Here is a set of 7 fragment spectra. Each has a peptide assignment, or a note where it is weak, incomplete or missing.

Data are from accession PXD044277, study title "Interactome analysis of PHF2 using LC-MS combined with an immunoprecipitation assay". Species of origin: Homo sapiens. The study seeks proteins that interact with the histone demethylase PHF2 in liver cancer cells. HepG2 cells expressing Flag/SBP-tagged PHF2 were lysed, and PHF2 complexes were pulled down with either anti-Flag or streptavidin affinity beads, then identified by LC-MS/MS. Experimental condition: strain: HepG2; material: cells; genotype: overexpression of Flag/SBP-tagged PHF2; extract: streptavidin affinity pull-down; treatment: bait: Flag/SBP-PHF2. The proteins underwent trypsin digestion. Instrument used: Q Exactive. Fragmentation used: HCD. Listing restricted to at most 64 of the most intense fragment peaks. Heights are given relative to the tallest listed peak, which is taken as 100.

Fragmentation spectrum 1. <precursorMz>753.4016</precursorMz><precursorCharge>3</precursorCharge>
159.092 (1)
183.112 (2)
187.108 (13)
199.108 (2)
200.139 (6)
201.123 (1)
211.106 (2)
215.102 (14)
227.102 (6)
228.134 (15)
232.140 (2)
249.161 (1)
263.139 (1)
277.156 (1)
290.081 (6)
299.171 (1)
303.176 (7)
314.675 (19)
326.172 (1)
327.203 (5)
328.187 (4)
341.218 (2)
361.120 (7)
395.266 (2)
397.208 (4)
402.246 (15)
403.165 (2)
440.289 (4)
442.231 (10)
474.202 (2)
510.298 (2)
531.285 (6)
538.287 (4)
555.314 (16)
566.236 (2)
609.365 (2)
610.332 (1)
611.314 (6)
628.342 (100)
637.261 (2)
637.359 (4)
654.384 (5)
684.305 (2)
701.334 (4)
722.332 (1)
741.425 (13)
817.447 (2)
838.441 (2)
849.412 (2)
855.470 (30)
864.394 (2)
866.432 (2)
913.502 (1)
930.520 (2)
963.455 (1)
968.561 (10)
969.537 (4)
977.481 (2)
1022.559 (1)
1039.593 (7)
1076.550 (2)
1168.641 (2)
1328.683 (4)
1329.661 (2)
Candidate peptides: unassigned

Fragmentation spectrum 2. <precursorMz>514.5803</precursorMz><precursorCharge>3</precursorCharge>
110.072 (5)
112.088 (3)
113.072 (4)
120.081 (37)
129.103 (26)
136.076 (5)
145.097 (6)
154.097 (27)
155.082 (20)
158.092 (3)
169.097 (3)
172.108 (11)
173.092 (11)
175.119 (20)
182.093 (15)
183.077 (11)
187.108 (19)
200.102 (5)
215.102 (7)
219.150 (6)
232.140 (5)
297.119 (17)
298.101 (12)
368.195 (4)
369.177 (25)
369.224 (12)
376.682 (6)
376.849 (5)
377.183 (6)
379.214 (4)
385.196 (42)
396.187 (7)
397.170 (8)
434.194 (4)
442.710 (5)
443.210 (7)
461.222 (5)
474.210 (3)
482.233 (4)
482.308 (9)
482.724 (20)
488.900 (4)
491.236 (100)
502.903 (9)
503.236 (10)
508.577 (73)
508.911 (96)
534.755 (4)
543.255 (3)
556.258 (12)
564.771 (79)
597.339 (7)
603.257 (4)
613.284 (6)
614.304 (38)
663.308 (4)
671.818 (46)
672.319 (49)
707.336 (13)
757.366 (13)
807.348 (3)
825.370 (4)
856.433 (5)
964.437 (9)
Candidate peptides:
- QADVFPDRD(-h2o)HFGR (confidence 85%)
Explained peaks:
- y1, 175.119
- y2, 232.140
- y5, 613.284
- y6^2, 385.196
- y7^2, 442.710
- y8^2, 491.236
- y9^2, 564.771
- y10^2, 614.304
- y11^2, 671.818
- y12^2, 707.336
- b2, 200.102
- y1-17, 158.092
- y6-17^2, 376.682
- y7-17^2, 434.194
- y8-17, 964.437
- y8-18^2, 482.233
- y8-17^2, 482.724
- y9-17^2, 556.258
- y11-17^2, 663.308
- b2-18, 182.093
- b2-17, 183.077
- b3-18, 297.119
- b3-17, 298.101
- b4-18, 396.187
- b4-17, 397.170
- b5-18, 543.255
- a2, 172.108
- p-18^3, 508.577
- int DV-28, 187.108
- int DV, 215.102
- imm(H), 110.072
- imm(R-17), 112.088
- imm(F), 120.081
- p-18^3 iso1, 508.911
- y11^2 iso1, 672.319

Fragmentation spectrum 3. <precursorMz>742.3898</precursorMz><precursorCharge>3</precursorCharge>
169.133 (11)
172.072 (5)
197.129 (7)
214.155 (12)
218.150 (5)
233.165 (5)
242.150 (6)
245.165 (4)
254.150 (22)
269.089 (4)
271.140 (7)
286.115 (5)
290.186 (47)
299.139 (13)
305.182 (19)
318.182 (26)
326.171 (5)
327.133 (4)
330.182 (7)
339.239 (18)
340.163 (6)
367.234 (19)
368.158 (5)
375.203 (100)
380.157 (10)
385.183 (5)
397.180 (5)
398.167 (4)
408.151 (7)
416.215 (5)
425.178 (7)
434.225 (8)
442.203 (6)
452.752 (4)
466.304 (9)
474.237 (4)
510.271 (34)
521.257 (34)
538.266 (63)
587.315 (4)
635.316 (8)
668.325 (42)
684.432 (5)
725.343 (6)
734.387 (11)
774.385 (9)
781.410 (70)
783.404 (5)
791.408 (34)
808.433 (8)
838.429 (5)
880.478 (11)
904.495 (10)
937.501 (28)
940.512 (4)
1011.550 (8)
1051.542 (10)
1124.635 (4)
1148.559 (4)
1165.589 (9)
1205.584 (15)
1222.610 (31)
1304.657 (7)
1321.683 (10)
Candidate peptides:
- (cam)-IFGYPVGIVGNNGVLFSESAK (confidence 75%)
Explained peaks:
- y2, 218.150
- y3, 305.182
- y4, 434.225
- y5, 521.257
- y6, 668.325
- y7, 781.410
- y8, 880.478
- y9, 937.501
- y10, 1051.542
- y11, 1165.589
- y12, 1222.610
- y13, 1321.683
- b2, 318.182
- b3, 375.203
- b4, 538.266
- b5, 635.316
- b6, 734.387
- b7, 791.408
- b8, 904.495
- y4-18, 416.215
- y11-17, 1148.559
- y12-17, 1205.584
- y13-17, 1304.657
- a2, 290.186
- a4, 510.271
- int PV-28, 169.133
- int GN, 172.072
- int PV, 197.129
- int PVG, 254.150
- int VGN, 271.140
- int GNN, 286.115
- int PVGI, 367.234
- int FGY, 368.158
- int VGNN, 385.183
- int PVGIV, 466.304

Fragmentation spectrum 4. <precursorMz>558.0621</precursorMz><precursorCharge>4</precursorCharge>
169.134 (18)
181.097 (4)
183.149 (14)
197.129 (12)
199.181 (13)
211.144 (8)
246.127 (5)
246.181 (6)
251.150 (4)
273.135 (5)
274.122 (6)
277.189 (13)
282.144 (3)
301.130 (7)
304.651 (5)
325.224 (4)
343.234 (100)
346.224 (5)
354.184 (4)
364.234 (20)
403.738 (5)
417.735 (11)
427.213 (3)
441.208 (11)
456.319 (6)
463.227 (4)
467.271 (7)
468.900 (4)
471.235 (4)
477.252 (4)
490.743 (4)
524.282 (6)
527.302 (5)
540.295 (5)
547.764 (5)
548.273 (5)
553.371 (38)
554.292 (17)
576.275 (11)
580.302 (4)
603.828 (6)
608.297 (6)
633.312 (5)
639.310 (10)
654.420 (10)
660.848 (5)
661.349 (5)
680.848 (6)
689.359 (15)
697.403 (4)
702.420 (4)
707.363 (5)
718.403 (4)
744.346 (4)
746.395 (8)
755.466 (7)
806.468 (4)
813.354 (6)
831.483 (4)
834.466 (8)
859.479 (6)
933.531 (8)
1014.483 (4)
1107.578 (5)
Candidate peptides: unknown

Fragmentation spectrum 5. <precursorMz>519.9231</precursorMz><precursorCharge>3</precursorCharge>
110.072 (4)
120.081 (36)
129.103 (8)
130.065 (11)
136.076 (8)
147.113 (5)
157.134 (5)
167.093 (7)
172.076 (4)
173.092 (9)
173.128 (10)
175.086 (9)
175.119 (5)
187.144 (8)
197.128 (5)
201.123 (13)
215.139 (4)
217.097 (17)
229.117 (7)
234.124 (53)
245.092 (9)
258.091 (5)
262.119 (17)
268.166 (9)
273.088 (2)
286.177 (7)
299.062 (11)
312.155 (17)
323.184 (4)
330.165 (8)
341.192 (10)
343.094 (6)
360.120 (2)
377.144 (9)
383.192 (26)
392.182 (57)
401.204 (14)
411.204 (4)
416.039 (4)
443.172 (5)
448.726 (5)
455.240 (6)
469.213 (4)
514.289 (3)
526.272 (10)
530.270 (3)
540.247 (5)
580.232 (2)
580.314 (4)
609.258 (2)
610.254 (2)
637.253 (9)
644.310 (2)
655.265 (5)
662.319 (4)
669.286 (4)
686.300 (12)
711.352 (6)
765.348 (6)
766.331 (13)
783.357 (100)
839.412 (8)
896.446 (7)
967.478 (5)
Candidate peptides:
- NFDLTAIPC(cam)ANH(cam)K (confidence 90%)
Explained peaks:
- y1, 147.113
- y2, 341.192
- y3, 455.240
- y4, 526.272
- y5, 686.300
- y6, 783.357
- y6^2, 392.182
- y7, 896.446
- y7^2, 448.726
- y8, 967.478
- b2, 262.119
- b3, 377.144
- b6, 662.319
- y1-18, 129.103
- y2-18, 323.184
- y5-17, 669.286
- y6-17, 766.331
- b2-17, 245.092
- b3-17, 360.120
- b6-18, 644.310
- a2, 234.124
- int TA, 173.092
- int LT-28, 187.144
- int LT-18, 197.128
- int DL-28, 201.123
- int LT, 215.139
- int DL, 229.117
- int PC(cam), 258.091
- int LTA-18, 268.166
- int LTA, 286.177
- int DLT-18, 312.155
- int DLT, 330.165
- int DLTA, 401.204
- int PC(cam)AN, 443.172
- int PC(cam)ANH(cam), 637.253
- imm(H), 110.072
- imm(F), 120.081

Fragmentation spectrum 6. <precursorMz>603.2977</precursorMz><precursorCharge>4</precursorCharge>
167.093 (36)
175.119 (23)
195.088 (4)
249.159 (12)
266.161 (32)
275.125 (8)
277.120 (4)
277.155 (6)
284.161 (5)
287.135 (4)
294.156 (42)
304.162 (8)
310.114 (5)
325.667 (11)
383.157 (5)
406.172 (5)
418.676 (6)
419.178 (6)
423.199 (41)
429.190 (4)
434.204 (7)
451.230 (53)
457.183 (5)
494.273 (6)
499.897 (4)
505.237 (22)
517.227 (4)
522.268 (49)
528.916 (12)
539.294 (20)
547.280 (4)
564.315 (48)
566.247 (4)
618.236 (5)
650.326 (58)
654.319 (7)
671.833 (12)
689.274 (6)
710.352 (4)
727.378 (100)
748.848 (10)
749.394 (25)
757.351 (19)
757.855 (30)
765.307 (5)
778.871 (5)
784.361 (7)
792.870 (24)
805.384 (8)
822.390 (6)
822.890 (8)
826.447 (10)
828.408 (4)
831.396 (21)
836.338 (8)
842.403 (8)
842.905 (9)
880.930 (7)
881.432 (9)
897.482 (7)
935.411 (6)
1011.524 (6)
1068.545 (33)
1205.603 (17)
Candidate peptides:
- (cam)-HVEVQVFGDHHGNAVYLFER (confidence 45%)
- H(cam)VEVQVFGDHHGNAVYLFER (confidence 40%)
These differ only in where the modification sits.
Explained peaks for the first candidate:
- y1, 175.119
- y2, 304.162
- y3, 451.230
- y4, 564.315
- y5, 727.378
- y6, 826.447
- y7, 897.482
- y8, 1011.524
- y9, 1068.545
- y10, 1205.603
- y11^2, 671.833
- y13^2, 757.855
- y14^2, 831.396
- y15^2, 880.930
- b1, 195.088
- b2, 294.156
- b3, 423.199
- b4, 522.268
- b5, 650.326
- b5^2, 325.667
- b6, 749.394
- b13^2, 757.351
- b13^3, 505.237
- b14^2, 792.870
- b14^3, 528.916
- b15^2, 842.403
- y2-17, 287.135
- y3-17, 434.204
- y5-17, 710.352
- y14-18^2, 822.390
- y14-17^2, 822.890
- b14-17^2, 784.361
- a1, 167.093
- a2, 266.161
- a4, 494.273
- int YL-28, 249.159
- int HH, 275.125
- int FE, 277.120
- int YL, 277.155
- int GDH, 310.114
- int FGDH, 457.183
- b15^2 iso1, 842.905
- y15^2 iso1, 881.432

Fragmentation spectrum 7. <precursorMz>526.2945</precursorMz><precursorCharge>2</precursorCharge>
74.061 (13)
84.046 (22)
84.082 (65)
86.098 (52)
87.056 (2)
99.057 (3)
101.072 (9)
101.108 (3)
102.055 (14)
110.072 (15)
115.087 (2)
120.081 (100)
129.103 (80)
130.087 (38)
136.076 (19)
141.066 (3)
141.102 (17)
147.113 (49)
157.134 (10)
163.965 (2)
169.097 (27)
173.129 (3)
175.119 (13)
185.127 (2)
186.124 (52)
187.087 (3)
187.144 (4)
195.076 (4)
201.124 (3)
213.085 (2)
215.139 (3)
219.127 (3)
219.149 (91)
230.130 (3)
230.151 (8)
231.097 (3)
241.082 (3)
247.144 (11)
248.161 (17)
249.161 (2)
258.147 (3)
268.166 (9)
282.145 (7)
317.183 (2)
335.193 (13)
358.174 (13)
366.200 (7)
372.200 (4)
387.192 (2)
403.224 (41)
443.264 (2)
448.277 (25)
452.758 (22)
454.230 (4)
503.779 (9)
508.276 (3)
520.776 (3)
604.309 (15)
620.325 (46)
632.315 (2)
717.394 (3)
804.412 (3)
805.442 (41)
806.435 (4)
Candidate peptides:
- FVK(cam)GDISTK (confidence 75%)
Explained peaks:
- y1, 147.113
- y2, 248.161
- y3, 335.193
- y4, 448.277
- y6, 620.325
- y7, 805.442
- y7^2, 403.224
- y8^2, 452.758
- b2, 247.144
- b5, 604.309
- b6, 717.394
- y1-18, 129.103
- y1-17, 130.087
- y2-18, 230.151
- y3-18, 317.183
- a2, 219.149
- int IS-28, 173.129
- int IS, 201.124
- int K(cam)GD, 358.174
- imm(T), 74.061
- imm(K-17), 84.082
- imm(L/I), 86.098
- imm(K), 101.108
- imm(F), 120.081